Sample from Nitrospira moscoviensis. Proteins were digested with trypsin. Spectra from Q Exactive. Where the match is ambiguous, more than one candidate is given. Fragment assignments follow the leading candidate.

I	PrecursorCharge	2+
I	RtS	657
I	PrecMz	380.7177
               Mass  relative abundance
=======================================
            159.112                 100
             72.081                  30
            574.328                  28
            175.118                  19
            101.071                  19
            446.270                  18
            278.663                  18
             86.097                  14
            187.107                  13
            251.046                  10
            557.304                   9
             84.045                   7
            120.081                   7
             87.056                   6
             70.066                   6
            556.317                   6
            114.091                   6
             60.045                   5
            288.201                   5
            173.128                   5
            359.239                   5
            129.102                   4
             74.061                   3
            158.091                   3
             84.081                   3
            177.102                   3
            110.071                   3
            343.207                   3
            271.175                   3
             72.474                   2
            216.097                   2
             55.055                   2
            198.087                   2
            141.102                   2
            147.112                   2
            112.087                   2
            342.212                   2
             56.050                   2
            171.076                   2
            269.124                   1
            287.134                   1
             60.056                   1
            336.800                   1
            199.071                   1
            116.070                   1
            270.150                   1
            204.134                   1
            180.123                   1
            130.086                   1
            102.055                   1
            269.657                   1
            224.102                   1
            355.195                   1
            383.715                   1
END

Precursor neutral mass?
The neutral mass is 759.421 Da, from (m/z − 1.00728) × 2.

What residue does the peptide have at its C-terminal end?
Residue: arginine (R).

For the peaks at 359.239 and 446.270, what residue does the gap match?
The gap comes to 87.031. The residue that fits is serine (S), residue mass 87.032.

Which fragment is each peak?
a1 60.045
imm(V) 72.081
imm(Q-NH3) 84.045
imm(L/I) 86.097
imm(Q) 101.071
imm(R-NH3) 112.087
y1-NH3 158.091
a2 159.112
y1 175.118
b2 187.107
int(QS-H2O) 198.087
int(QS) 216.097
int(QSA-H2O) 269.124
y2-NH3 271.175
y5-H2O(2+) 278.663
int(QSA) 287.134
y2 288.201
y3-NH3 342.212
y3 359.239
y4 446.270
y5-H2O 556.317
y5-NH3 557.304
y5 574.328

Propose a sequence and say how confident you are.
SVQSALR
Conf.: 99%

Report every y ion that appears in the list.
y1, y2, y3, y4 and y5.